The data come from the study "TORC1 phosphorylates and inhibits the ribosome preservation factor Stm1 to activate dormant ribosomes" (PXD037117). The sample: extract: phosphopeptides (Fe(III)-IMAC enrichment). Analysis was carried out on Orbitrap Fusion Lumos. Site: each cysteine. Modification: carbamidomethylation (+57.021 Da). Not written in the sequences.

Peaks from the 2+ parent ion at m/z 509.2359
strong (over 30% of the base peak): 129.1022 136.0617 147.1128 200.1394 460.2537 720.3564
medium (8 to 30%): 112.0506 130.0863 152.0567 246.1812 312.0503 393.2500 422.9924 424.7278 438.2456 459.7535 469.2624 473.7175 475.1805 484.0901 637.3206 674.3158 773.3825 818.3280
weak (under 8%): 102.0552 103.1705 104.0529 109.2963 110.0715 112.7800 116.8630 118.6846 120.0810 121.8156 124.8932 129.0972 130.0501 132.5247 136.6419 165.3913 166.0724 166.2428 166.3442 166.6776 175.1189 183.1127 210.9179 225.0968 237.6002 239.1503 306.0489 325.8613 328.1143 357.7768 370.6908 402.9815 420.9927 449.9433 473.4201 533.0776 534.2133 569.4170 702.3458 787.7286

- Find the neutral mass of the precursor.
  1016.457 Da [(m/z − 1.00728) × 2].

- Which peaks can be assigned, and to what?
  [(147.1128, "y(1) +K"), (246.1812, "y(2) +V"), (393.2500, "y(3) +F"), (637.3206, "y(5) +ED"), (818.3280, "y(6) +T(+79.97)"), (473.7175, "y(7)++ +K"), (200.1394, "b(2) +AK"), (129.1022, "y(1)-H2O"), (130.0863, "y(1)-NH3"), (720.3564, "y(6)-H3PO4"), (424.7278, "y(7)-H3PO4++"), (183.1127, "b(2)-NH3"), (674.3158, "b(6)-H3PO4"), (773.3825, "b(7)-H3PO4"), (102.0552, "immonium E"), (120.0810, "immonium F")]

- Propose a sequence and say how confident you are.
  AKT(+79.97)EDFVK
Probability: 0.99

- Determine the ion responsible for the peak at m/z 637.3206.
  m/z 637.3206 is assigned as y(5), that is, the last 5 residues (EDFVK), charge 1+.

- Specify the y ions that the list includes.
  y1, y2, y3, y5, y6 and y7.